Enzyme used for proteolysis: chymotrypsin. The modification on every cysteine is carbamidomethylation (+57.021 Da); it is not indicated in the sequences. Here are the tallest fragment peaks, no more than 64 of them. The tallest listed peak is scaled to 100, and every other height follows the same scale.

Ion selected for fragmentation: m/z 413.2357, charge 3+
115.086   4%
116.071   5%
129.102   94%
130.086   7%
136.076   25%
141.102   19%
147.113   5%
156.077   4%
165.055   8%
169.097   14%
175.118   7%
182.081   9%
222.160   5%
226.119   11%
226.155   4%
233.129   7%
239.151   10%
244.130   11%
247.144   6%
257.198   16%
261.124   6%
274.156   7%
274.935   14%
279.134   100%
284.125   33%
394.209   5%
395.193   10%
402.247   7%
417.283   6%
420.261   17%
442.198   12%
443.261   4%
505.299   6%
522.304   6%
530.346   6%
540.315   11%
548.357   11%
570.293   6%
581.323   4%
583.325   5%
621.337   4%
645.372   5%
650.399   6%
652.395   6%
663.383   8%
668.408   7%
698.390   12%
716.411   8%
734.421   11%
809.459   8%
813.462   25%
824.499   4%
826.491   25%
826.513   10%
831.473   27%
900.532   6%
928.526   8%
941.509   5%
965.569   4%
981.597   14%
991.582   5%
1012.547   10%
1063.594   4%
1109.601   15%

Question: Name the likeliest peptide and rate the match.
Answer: KPADKKKYPY - confident

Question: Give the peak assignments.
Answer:
- 136.08: immonium Y
- 182.08: y1
- 226.16: b2
- 261.12: y2-18
- 279.13: y2
- 284.13: int. PAD
- 394.21: b4-18
- 395.19: b4-17
- 420.26: int. KKY
- 442.20: y3
- 443.26: int. ADKK
- 522.30: b5-18
- 540.32: b5
- 548.36: int. KKKY
- 570.29: y4
- 650.40: b6-18
- 668.41: b6
- 698.39: y5
- 809.46: y6-17
- 826.49: y6
- 941.51: y7
- 1012.55: y8
- 1109.60: y9

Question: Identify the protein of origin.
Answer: Serine/threonine-protein phosphatase PP1-beta (gsp-2, P48727), residues 296 to 305.